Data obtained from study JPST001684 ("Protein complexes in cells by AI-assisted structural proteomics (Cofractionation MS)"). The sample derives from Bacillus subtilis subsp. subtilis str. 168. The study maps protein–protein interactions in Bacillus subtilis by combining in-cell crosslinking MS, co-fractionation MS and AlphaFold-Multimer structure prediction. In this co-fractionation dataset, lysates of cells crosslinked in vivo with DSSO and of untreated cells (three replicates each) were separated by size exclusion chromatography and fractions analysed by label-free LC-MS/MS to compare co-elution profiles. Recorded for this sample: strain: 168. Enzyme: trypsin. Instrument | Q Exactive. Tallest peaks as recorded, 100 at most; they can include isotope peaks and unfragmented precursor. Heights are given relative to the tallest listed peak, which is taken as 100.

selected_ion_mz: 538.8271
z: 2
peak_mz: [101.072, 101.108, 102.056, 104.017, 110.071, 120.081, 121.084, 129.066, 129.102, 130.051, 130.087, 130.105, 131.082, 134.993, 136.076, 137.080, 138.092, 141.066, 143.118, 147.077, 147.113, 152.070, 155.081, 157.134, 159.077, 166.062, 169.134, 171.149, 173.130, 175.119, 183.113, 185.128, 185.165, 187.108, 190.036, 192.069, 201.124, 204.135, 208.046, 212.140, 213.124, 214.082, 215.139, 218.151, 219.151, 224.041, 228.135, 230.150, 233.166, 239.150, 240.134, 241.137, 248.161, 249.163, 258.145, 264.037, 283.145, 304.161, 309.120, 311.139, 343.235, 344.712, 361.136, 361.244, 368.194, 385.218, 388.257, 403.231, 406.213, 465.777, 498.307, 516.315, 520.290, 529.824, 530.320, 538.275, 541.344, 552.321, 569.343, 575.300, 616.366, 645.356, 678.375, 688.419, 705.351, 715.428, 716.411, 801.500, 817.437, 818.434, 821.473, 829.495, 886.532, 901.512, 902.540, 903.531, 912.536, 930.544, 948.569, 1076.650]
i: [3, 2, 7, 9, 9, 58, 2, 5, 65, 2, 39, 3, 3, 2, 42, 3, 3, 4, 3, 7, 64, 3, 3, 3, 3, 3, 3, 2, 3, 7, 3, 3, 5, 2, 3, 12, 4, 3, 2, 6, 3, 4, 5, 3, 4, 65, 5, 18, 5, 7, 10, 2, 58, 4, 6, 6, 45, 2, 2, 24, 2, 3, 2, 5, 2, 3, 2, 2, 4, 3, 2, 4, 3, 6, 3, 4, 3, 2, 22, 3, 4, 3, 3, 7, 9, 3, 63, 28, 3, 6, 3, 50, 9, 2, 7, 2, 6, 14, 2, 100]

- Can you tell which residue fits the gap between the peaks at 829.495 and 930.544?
  The match is threonine (T): gap 101.049, residue mass 101.048.

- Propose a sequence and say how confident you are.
  VRELAFLTK
Certainty: 99%

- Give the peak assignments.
  101.108 immonium K, 102.056 immonium E, 120.081 immonium F, 121.084 immonium F 13C, 129.102 y1-H2O, 130.087 y1-NH3, 130.105 y1-H2O 13C, 147.113 y1, 230.150 y2-H2O, 239.150 b2-NH3, 248.161 y2, 249.163 y2 13C, 343.235 y3-H2O, 361.244 y3, 368.194 b3-NH3, 385.218 b3, 465.777 b8++, 498.307 b4, 529.824 p-H2O++, 530.320 p-NH3++, 541.344 a5, 552.321 b5-NH3, 569.343 b5, 688.419 a6, 716.411 b6, 801.500 a7, 821.473 y7, 829.495 b7, 912.536 b8-H2O, 930.544 b8, 1076.650 p